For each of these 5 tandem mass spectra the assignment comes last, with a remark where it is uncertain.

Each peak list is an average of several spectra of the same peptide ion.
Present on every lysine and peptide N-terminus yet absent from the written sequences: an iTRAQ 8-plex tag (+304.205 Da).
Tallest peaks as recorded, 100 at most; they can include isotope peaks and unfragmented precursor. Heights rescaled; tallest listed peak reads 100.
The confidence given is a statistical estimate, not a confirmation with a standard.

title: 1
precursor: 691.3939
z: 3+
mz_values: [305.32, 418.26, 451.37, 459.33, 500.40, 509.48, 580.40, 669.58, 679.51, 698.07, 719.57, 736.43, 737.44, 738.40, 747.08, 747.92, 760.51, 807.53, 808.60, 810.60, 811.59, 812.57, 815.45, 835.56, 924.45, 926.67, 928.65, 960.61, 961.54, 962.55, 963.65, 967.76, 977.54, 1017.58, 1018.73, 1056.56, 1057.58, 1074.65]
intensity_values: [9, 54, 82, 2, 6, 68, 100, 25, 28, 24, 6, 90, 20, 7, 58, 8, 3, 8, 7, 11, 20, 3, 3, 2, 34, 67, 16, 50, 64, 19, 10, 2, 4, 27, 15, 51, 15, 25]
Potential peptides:
* ASIYNAMPLAGVEK: 99%
Backbone bonds with an ion: 7 of 13
Order not fixed by the main ion series: A1-A6, P8-L9
Assigned peaks:
y1 451.37
y2 580.40
y3 679.51
y4 736.43
y5 807.53
y7 1017.58
y7(2+) 509.48
b6 924.45
b12(2+) 747.08
b13(2+) 811.59
y4-17 719.57
y7-18(2+) 500.40
b5-18 835.56
y4 13C 737.44
y7 13C 1018.73

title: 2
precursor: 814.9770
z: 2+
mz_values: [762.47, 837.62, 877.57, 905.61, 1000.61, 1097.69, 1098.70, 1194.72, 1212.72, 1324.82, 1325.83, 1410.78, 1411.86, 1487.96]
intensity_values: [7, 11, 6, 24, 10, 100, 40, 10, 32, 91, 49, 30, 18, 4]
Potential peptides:
* LNPYIESGK: 99%
Backbone bonds with an ion: 4 of 8
Order not fixed by the main ion series: L1-N2, E6-K9
Assigned peaks:
y5 837.62
y6 1000.61
y7 1097.69
b5 905.61
y8-17 1194.72
a5 877.57
y7 13C 1098.70

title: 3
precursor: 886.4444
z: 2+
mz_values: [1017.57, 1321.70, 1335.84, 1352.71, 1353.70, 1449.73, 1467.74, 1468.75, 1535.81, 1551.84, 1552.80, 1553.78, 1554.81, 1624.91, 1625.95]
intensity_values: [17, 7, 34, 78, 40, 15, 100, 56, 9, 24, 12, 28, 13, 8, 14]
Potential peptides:
* DSSMAGYMSSK: 60%
* another sequence or form: 40%
Assigned peaks:
y10 1352.71
b10 1321.70
y10 13C 1353.70

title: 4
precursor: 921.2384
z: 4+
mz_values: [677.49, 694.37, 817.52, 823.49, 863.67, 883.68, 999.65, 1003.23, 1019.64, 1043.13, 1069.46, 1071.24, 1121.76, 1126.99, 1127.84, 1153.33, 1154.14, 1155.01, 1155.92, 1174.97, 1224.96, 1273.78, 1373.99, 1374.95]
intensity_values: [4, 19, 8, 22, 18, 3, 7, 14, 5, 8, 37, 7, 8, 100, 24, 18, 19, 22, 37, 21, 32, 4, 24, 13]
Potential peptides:
* QEVHTN[Deamidated]GPVLDDDILADPLVIDAIENEK: 80%
* Q[Deamidated]EVHTNGPVLDDDILADPLVIDAIENEK: 10%
Assigned peaks for the first candidate:
y3 694.37
y4 823.49
b13(2+) 863.67
b17(2+) 1069.46
b19(2+) 1174.97
b23(2+) 1373.99
y3-17 677.49
b16-18(2+) 1003.23

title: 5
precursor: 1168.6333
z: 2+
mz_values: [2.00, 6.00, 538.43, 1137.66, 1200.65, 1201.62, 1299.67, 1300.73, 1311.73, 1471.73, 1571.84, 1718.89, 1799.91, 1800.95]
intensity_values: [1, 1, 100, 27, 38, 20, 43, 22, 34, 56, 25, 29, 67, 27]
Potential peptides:
* ALETAFAQYGDVIDSK: 90%
Backbone bonds with an ion: 5 of 15
Order not fixed by the main ion series: A1-E3, T4-Q8, G10-D11, V12-D14, S15-K16
Assigned peaks:
y2 538.43
y8 1200.65
y13 1718.89
b9 1299.67
b11 1471.73
y9-17 1311.73
y8 13C 1201.62
b9 13C 1300.73

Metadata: The material is from Arabidopsis thaliana. Which fragmentation method? CID. MS2 resolution: low (0.5 m/z tolerance).